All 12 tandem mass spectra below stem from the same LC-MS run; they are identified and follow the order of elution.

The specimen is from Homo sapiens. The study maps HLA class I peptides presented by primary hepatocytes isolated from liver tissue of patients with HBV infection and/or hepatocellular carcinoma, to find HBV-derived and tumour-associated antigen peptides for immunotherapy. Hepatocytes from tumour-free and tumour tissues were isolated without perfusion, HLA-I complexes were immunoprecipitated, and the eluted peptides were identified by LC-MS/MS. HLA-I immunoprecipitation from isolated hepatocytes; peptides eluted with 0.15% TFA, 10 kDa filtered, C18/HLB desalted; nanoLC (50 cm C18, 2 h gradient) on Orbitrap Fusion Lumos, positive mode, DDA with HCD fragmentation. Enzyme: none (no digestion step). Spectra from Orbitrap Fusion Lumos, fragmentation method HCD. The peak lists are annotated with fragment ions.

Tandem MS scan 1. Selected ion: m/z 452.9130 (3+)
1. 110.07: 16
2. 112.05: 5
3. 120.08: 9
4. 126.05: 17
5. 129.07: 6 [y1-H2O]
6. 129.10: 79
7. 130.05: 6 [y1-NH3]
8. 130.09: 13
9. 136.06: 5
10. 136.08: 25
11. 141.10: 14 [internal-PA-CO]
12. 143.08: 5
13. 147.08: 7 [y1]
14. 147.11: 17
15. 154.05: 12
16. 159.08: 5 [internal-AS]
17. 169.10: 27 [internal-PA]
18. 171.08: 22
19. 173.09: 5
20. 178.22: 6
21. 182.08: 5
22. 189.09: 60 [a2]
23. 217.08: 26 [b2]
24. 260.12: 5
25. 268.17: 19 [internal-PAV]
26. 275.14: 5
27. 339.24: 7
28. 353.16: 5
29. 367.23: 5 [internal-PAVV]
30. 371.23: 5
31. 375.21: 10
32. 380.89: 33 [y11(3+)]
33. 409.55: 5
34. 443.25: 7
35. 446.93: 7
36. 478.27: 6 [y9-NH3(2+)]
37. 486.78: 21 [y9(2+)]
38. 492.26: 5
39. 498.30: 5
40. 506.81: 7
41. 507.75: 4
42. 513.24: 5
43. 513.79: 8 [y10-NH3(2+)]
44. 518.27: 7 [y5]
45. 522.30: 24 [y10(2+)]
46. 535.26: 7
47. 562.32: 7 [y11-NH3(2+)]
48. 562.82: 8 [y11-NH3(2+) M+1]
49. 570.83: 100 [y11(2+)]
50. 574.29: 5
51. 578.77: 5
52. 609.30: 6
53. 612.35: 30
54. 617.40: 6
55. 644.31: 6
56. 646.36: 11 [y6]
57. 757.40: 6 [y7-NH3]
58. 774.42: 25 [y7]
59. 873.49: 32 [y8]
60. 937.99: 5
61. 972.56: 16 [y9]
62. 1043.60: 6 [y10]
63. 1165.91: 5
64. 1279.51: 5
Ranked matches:
- SEPAVVQKRASGQ, 99%
Calculated mass: 1355.7157 Da; Bond coverage: 8 of 12; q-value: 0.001

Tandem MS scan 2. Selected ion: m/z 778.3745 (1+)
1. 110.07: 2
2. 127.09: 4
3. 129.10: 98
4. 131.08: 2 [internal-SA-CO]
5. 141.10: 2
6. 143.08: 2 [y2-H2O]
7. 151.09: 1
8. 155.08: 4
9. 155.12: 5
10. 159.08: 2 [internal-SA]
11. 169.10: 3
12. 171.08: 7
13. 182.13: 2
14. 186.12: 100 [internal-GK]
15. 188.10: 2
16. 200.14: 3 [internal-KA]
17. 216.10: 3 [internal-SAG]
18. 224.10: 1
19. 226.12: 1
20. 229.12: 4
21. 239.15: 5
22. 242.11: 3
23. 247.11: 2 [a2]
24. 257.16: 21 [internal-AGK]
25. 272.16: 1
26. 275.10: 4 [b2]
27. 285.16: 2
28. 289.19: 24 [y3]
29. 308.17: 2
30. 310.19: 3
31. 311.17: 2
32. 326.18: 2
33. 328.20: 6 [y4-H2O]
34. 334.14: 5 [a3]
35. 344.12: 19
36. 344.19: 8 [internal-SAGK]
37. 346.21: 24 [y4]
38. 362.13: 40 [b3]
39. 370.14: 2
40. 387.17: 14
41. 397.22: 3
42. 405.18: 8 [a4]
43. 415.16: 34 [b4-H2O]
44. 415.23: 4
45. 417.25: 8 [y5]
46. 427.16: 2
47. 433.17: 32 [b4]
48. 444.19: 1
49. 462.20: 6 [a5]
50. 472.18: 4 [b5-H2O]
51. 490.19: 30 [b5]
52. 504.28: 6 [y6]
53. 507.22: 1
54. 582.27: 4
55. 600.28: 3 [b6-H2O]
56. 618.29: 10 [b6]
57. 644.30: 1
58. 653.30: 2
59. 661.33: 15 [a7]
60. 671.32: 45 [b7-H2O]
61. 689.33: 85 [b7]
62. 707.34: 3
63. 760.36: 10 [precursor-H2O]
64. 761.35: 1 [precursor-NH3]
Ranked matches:
- [Gln->pyro-Glu]-QYSAGKAA, 99%
Calculated mass: 777.3657 Da; Bond coverage: 6 of 7; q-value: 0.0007

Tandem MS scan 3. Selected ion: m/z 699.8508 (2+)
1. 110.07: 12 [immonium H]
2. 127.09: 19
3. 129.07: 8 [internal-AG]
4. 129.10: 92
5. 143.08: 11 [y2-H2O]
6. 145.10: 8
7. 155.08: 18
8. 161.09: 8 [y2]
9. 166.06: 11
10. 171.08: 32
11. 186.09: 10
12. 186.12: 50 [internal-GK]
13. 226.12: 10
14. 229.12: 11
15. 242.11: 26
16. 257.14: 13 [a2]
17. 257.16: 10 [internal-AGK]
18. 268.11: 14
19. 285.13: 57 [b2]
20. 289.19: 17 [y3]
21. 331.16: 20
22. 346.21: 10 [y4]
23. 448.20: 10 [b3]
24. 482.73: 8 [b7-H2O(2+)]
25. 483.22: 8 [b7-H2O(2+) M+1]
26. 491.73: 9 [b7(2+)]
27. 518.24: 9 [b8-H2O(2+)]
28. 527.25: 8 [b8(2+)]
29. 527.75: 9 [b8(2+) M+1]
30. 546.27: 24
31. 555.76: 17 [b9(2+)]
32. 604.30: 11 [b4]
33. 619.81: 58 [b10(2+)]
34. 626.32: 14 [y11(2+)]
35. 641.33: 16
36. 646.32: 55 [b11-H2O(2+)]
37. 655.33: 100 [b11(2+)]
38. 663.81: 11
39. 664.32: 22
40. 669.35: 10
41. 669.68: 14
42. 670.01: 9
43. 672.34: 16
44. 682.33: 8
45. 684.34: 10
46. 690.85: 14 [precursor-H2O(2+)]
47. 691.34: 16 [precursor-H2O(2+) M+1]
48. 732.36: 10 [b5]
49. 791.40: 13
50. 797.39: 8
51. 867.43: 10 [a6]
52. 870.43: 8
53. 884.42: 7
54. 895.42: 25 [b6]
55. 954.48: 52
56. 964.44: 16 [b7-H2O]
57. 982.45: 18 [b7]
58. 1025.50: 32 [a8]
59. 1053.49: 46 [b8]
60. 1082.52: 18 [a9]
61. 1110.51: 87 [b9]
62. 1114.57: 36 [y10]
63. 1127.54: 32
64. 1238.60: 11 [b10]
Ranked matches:
- FHYRQYSAGKAA, 99%
Calculated mass: 1397.6840 Da; Bond coverage: 11 of 11; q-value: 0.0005

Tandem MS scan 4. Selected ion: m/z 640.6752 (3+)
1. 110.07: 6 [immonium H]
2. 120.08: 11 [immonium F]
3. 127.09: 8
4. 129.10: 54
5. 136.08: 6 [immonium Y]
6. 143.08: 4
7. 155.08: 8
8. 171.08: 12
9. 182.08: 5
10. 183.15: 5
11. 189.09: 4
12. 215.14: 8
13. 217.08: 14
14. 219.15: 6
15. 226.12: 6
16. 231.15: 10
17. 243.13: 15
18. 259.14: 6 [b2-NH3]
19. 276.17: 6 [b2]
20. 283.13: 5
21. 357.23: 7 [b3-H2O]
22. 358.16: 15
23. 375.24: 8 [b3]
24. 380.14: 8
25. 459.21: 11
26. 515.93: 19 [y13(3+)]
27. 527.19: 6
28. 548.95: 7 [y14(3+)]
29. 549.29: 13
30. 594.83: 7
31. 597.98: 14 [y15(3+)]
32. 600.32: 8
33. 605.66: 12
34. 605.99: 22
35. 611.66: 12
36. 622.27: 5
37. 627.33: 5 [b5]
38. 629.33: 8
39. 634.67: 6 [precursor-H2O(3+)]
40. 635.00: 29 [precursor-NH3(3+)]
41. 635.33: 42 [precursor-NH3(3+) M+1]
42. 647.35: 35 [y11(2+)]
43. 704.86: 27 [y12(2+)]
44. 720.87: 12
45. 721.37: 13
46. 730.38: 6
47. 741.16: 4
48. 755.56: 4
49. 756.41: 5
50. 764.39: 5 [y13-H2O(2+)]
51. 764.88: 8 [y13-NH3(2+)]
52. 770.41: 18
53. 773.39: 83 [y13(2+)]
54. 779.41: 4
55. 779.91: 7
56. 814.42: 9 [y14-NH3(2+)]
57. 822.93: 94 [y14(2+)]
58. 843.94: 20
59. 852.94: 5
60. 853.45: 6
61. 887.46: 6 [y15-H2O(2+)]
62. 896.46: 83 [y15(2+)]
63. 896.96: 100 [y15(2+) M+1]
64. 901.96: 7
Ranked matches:
- KFVHDNYVIRRTAVDS, 90%
Calculated mass: 1919.0013 Da; Bond coverage: 5 of 15; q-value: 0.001

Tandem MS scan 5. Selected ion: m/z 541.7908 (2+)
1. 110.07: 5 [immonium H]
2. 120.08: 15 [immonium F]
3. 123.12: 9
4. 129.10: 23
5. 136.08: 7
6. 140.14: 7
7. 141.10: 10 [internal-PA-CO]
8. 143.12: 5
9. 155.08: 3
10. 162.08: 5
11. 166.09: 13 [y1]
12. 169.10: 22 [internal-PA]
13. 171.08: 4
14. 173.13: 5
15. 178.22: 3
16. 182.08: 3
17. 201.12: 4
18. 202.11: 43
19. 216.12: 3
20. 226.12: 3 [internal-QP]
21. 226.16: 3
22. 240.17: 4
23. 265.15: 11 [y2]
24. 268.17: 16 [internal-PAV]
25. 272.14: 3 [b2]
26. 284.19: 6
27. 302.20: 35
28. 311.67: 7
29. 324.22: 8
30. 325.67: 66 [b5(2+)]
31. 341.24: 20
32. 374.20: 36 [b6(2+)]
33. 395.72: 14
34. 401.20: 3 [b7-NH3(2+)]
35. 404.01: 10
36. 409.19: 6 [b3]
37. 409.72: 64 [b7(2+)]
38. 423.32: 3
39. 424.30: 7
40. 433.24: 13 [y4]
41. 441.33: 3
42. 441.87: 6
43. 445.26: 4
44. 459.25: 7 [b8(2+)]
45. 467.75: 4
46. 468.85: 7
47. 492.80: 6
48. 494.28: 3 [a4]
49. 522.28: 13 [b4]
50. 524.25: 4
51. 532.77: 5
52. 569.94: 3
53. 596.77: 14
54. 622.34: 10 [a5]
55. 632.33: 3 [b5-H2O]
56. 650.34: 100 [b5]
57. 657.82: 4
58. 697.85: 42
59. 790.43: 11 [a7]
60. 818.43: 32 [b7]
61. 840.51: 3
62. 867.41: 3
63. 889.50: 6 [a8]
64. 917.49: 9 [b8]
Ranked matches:
- RDHLQPAVF, 99%
Calculated mass: 1081.5669 Da; Bond coverage: 7 of 8; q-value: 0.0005

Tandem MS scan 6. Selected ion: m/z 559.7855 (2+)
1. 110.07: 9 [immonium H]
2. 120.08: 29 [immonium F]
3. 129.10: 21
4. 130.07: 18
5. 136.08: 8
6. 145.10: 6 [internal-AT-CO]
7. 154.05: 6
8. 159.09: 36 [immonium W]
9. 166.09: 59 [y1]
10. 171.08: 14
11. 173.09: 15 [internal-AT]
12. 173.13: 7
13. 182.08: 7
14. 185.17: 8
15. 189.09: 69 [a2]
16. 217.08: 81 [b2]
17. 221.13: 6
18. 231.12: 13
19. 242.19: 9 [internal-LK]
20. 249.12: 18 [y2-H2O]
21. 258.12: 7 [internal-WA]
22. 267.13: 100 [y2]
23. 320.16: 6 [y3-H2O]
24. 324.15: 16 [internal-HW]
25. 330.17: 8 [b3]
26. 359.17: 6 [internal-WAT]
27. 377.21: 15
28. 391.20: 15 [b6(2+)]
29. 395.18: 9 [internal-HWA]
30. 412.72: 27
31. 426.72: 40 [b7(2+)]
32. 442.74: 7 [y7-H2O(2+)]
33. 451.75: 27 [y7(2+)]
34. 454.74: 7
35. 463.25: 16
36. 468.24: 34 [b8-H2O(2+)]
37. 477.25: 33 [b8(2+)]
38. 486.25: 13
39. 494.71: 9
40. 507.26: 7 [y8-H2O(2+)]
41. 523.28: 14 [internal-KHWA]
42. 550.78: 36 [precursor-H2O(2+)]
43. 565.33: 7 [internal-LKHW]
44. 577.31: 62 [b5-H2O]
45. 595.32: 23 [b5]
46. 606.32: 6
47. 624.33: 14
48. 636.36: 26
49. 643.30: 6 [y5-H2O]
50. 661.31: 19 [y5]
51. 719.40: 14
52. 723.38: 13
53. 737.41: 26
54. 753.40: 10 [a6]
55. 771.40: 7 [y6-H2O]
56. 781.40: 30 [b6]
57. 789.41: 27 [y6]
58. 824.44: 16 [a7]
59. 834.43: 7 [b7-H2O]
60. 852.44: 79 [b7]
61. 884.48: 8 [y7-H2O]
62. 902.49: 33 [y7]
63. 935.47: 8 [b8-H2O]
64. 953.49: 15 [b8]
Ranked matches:
- SELKHWATF, 99%
Calculated mass: 1117.5556 Da; Bond coverage: 7 of 8; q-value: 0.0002

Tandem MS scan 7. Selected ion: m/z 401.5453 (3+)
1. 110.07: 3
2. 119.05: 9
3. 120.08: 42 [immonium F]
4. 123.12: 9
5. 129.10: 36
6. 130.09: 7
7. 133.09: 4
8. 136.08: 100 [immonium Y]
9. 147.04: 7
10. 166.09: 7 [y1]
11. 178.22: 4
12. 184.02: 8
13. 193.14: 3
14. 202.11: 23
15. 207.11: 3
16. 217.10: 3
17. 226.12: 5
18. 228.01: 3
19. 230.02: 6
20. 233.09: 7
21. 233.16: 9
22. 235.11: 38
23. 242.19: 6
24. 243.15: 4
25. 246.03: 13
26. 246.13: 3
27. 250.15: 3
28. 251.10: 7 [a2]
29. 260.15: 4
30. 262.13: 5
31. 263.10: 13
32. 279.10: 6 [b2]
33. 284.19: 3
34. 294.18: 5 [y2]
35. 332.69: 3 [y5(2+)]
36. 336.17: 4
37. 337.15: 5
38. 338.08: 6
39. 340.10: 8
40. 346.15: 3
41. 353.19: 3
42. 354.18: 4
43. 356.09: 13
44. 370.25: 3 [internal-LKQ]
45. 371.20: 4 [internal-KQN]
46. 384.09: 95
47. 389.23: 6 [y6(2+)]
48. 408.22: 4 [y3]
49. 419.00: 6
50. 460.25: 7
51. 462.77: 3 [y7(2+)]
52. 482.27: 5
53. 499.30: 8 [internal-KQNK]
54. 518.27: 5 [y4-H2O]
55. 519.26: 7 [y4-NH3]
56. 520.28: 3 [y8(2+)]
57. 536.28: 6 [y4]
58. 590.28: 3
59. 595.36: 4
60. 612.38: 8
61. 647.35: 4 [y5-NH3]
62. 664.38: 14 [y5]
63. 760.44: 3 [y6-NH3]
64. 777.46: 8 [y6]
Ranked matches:
- YDFLKQNKF, 99%
Calculated mass: 1201.6132 Da; Bond coverage: 8 of 8; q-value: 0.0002

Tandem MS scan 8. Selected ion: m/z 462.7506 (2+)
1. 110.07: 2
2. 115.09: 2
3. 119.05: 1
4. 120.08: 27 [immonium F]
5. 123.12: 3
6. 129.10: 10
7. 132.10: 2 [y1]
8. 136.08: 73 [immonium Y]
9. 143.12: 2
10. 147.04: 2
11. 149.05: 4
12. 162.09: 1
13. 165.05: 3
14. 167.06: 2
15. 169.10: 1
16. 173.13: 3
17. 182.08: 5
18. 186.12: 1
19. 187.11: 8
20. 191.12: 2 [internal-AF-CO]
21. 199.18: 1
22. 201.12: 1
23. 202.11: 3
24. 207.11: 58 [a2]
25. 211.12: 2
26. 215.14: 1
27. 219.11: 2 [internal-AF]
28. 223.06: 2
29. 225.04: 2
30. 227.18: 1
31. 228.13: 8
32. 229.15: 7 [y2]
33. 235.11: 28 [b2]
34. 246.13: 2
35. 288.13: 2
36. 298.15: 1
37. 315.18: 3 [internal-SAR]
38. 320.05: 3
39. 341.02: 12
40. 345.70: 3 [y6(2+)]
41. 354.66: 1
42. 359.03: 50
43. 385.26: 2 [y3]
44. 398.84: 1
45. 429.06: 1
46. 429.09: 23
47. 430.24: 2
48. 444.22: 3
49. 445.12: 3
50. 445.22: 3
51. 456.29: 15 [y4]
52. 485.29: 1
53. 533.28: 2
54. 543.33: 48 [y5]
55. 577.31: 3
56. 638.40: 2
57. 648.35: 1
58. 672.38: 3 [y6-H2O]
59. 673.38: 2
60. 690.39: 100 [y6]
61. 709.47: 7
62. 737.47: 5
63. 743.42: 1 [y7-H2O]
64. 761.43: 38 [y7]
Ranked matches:
- YAFSARPL, 99%
Calculated mass: 923.4865 Da; Bond coverage: 7 of 7; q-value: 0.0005

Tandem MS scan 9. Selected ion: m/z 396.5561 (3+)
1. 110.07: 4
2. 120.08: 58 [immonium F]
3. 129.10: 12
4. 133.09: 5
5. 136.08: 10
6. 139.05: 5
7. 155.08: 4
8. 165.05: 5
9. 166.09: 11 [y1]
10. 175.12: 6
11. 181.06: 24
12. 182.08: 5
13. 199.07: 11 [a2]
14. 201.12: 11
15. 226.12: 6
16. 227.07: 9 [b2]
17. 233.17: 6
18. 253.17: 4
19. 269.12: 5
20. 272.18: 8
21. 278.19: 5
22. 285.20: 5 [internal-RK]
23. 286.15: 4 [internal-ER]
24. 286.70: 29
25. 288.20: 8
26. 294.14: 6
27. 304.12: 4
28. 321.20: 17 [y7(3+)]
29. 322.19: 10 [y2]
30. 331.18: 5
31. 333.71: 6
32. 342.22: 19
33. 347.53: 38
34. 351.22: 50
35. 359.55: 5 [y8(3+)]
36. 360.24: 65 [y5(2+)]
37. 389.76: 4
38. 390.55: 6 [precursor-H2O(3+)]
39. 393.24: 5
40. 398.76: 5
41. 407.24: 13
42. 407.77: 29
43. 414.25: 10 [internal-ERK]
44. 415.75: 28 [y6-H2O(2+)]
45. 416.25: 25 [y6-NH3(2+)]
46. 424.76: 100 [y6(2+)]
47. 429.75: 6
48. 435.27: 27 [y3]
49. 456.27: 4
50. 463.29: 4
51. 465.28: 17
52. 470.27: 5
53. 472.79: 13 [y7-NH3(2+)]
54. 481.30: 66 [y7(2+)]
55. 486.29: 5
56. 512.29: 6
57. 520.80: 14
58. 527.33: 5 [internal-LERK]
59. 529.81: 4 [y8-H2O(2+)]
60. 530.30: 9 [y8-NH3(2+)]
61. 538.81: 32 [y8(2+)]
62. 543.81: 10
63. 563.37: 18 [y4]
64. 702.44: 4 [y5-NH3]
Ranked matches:
- [Gln->pyro-Glu]-QDLERKLRF, 99%
Calculated mass: 1186.6459 Da; Bond coverage: 8 of 8; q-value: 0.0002

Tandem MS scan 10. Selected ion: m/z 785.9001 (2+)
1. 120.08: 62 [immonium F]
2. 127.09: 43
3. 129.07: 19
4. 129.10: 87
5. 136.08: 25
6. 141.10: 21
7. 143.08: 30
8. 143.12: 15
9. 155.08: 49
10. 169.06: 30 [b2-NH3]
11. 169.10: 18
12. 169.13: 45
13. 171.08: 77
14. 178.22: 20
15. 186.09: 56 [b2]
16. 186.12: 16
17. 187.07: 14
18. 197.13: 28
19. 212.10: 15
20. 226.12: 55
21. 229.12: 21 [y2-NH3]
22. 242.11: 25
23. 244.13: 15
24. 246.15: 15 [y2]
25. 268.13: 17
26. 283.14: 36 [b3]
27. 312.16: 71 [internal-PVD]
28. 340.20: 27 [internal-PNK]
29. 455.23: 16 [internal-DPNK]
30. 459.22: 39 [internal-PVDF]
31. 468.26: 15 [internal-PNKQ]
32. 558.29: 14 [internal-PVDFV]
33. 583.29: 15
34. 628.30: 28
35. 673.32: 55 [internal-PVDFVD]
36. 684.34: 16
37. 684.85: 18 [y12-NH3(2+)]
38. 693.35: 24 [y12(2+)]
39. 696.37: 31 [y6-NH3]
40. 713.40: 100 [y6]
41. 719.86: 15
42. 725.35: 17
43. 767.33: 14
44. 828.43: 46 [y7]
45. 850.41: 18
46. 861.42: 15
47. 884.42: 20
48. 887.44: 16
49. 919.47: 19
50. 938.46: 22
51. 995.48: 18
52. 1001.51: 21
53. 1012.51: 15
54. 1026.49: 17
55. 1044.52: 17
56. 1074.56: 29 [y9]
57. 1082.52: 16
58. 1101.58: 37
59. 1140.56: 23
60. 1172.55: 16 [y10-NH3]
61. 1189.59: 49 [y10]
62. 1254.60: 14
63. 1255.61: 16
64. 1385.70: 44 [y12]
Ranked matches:
- GQPVDFVDPNKQNL, 99%
Calculated mass: 1569.7787 Da; Bond coverage: 7 of 13; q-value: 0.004

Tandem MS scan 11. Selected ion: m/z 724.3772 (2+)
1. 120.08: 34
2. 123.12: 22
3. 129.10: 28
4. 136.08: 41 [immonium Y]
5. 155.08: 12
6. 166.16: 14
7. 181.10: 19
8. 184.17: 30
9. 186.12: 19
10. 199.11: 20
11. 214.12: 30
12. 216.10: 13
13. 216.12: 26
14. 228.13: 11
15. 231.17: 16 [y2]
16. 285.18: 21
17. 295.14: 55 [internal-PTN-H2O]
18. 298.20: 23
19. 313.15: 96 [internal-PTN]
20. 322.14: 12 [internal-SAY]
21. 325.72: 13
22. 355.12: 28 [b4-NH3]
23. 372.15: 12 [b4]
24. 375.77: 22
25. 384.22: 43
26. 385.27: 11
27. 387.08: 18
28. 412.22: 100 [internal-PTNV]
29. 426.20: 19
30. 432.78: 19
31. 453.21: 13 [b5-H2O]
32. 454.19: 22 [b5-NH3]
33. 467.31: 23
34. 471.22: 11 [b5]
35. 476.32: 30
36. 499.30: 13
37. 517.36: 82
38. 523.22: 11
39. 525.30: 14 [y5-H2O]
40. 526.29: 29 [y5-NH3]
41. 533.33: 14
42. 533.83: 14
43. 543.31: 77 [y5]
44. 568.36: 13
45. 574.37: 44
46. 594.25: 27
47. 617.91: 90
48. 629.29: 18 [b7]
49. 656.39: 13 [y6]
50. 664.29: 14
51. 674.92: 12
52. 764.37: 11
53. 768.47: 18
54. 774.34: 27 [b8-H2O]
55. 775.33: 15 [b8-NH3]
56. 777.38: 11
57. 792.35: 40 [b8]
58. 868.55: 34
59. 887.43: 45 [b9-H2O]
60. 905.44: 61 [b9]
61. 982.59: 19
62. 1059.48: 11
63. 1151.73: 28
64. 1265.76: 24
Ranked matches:
- QAGDVSAYIPTNVI, 90%
Calculated mass: 1446.7355 Da; Bond coverage: 6 of 13; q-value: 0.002

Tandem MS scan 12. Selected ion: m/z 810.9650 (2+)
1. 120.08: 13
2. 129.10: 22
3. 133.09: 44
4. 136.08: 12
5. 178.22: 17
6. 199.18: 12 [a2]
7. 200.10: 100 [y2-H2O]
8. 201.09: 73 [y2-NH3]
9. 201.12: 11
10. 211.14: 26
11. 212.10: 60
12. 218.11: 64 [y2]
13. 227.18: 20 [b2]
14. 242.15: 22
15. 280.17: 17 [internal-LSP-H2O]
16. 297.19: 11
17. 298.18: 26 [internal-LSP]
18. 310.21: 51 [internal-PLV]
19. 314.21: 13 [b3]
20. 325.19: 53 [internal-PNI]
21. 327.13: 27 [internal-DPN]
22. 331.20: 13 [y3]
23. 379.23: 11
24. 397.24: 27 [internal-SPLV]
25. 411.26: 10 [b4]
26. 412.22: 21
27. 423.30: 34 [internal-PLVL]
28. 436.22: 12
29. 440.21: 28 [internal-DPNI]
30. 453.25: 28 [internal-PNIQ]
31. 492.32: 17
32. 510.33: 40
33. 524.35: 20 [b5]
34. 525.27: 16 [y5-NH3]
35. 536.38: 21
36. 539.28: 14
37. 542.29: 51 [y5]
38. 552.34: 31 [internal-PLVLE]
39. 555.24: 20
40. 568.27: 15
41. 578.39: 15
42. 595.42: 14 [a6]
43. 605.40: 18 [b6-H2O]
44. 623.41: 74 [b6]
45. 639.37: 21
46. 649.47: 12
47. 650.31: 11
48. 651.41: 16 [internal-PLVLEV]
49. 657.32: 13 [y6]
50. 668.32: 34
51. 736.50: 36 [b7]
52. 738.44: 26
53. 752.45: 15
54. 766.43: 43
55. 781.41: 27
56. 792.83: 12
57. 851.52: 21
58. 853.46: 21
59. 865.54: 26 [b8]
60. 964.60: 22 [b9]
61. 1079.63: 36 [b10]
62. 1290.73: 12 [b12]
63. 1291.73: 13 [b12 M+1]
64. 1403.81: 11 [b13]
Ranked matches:
- LLSPLVLEVDPNIQA, 99%
Calculated mass: 1619.9134 Da; Bond coverage: 11 of 14; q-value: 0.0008